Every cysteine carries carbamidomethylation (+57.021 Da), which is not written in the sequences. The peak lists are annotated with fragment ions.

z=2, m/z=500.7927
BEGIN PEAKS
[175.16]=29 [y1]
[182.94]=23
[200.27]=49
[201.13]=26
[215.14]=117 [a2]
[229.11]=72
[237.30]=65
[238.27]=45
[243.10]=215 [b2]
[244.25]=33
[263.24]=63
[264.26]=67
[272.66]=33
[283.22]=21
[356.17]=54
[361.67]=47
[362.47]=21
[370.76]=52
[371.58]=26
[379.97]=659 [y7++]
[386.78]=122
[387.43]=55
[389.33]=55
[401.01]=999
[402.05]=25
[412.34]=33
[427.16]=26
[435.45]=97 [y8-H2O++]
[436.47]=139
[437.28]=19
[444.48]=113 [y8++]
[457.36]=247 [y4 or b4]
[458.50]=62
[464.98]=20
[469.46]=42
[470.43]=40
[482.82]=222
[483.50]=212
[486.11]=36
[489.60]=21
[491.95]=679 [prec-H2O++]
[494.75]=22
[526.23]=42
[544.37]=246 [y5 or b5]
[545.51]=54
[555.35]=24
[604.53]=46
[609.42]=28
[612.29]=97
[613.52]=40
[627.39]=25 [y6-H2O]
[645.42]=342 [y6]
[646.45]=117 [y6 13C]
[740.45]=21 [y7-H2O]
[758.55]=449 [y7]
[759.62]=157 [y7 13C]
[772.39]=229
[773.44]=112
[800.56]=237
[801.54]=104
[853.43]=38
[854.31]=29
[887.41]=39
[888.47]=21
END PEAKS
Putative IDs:
#1 IELTSPGKR (0.99)
Modifications: none
Formula: C43H77N13O14
Precursor mass error: -0.4 ppm
Bond coverage: 4 of 8

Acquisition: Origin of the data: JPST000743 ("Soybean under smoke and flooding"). Experimental condition: organism: Glycine max. Proteolysis: trypsin. The mass spectrometer was LTQ Orbitrap. Fragments were measured at unit resolution, so match them within 0.5 m/z.